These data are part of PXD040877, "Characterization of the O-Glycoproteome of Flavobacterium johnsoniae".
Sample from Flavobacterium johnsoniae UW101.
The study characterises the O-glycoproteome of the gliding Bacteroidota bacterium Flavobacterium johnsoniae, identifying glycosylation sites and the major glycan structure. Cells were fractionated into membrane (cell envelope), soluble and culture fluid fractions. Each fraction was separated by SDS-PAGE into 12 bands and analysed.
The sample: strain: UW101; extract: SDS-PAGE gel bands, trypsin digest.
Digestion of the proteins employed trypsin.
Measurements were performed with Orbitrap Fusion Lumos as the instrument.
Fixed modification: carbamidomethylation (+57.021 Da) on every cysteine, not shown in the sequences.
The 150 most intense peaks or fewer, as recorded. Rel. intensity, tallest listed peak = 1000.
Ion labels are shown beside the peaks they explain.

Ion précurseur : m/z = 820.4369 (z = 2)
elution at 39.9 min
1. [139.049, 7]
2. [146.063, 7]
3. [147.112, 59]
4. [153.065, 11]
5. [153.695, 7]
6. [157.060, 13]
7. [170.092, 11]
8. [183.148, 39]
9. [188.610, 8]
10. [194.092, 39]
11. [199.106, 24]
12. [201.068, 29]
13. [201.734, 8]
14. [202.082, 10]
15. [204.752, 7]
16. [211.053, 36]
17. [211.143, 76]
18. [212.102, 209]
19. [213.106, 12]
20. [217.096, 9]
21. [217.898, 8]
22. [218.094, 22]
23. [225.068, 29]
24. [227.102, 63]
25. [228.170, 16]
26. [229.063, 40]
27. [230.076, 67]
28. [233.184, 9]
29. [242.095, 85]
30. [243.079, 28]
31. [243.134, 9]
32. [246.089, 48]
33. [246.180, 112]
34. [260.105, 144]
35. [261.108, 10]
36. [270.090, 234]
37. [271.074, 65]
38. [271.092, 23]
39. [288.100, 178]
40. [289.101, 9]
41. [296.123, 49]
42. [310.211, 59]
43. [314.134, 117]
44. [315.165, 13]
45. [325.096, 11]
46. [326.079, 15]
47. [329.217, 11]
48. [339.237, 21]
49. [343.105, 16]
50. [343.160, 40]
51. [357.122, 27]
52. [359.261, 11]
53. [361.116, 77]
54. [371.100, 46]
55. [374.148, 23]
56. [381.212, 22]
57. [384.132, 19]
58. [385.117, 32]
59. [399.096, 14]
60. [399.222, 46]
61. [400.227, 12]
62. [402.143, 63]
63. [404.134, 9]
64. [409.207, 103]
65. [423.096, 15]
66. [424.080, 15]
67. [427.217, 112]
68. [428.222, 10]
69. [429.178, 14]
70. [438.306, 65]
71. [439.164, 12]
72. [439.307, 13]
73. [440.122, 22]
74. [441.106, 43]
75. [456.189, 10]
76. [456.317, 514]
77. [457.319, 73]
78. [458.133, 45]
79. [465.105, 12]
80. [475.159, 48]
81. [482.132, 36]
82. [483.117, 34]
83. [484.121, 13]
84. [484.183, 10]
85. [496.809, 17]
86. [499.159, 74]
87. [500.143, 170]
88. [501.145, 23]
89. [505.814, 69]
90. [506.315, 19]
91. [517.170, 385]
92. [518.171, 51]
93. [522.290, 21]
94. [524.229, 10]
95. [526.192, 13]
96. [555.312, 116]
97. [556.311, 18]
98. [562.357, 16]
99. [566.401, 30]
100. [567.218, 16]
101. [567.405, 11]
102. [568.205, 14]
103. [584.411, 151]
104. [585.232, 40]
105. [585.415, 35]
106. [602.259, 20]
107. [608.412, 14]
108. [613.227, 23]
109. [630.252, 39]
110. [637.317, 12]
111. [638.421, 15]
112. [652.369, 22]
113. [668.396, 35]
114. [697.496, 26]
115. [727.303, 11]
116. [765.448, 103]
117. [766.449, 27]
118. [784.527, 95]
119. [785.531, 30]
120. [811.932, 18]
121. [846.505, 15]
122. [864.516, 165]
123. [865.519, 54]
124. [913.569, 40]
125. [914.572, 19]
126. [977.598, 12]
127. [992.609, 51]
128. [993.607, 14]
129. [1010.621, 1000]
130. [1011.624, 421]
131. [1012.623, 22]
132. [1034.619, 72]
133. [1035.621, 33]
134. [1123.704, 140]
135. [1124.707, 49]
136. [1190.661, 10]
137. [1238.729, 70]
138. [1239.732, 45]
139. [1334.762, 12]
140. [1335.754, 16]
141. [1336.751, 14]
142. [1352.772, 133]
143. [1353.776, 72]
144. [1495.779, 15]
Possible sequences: unknown
Precursor neutral mass: 1638.859 Da